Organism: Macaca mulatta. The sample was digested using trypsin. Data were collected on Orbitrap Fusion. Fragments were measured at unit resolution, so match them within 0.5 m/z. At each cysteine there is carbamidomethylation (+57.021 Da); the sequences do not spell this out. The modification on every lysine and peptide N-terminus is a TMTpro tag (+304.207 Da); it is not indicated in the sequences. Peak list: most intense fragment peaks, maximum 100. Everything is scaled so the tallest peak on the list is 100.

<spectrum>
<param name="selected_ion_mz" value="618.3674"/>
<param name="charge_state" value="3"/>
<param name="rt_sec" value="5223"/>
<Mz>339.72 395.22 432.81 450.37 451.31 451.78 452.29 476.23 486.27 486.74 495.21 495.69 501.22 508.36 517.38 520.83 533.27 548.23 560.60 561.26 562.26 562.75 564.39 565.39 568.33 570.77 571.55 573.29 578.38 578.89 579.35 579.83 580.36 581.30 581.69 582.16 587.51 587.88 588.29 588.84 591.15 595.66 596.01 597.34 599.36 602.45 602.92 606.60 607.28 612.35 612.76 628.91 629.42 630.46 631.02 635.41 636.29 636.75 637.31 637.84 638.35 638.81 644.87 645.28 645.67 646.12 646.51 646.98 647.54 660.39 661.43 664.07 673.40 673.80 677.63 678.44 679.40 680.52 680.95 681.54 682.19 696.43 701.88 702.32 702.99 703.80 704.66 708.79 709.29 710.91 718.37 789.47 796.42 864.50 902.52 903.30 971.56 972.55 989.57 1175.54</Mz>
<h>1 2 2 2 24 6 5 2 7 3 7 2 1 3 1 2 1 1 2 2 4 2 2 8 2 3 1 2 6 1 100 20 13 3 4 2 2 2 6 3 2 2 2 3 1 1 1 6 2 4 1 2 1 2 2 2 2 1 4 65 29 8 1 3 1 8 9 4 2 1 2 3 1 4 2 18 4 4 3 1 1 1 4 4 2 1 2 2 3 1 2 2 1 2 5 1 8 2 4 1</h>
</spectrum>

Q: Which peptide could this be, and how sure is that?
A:
1. DQVAALSWVQK (almost certain, 99%)

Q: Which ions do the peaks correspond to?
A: {"y2": 579.35, "b9++": 637.84, "y1": 451.31, "y3": 678.44, "b7-H2O": 971.56, "b8++": 588.29, "b6++": 451.78, "b6": 902.52, "b7": 989.57, "y3 13C": 679.40, "b10++": 701.88, "b5++": 395.22, "b5": 789.47, "y4": 864.50, "y3-NH3": 661.43}

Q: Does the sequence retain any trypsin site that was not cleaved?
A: Zero.